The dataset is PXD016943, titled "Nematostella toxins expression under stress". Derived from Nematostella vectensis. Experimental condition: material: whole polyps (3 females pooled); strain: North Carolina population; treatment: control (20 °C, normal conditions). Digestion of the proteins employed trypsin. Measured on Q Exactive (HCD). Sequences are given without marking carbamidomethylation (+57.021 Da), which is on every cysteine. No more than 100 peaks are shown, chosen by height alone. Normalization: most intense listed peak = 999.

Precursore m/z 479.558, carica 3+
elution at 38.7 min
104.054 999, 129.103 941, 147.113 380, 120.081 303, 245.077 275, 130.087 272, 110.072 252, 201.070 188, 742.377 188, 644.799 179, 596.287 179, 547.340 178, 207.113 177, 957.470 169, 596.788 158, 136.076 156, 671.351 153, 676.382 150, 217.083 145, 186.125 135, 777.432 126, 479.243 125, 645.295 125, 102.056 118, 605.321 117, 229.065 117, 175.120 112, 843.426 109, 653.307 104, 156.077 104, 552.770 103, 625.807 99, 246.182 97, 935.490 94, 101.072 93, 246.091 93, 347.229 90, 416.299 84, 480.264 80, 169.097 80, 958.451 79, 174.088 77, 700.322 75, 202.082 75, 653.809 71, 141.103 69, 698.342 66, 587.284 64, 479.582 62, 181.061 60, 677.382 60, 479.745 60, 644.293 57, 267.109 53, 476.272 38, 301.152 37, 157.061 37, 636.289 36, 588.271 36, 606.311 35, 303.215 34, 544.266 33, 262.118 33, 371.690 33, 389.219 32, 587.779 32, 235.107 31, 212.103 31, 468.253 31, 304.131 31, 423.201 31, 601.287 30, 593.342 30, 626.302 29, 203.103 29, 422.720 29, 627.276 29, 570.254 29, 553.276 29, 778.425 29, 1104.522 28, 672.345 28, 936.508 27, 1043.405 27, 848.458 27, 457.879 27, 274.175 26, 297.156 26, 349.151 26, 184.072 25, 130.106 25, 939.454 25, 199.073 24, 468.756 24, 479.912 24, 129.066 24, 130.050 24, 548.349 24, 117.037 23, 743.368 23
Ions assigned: y1 at 147.113, y2 at 246.182, y3 at 347.229, y4 at 476.272, y5 at 605.321, y6 at 742.377, y6^2 at 371.690, y7 at 843.426, y8 at 957.470, y9^2 at 552.770, y10^2 at 596.287, y11^2 at 653.307, b2 at 246.091, y1-H2O at 129.103, y1-NH3 at 130.087, y8-H2O at 939.454, y10-H2O^2 at 587.284, y10-NH3^2 at 587.779, y11-NH3^2 at 644.799, b2-NH3 at 229.065, int. NS-CO at 174.088, int. NS-H2O at 184.072, int. NS at 202.082, int. SF-CO at 207.113, int. SF at 235.107, int. FN at 262.118, int. HE at 267.109, int. NSF at 349.151, imm E at 102.056, imm M at 104.054, imm H at 110.072, imm F at 120.081, y1-H2O iso1 at 130.106, y9^2 iso1 at 553.276, y10^2 iso1 at 596.788, y11-NH3^2 iso1 at 645.295, y11^2 iso1 at 653.809
Top hit: MNSFNTHEETVK [99%]
PTMs: none
Elemental formula: C60H93N17O22S
Monoisotopic mass: 1435.6402 Da
Explained intensity: 60%
Species: Nematostella vectensis
Precursor neutral mass: 1435.652 Da
Order taken from the database: none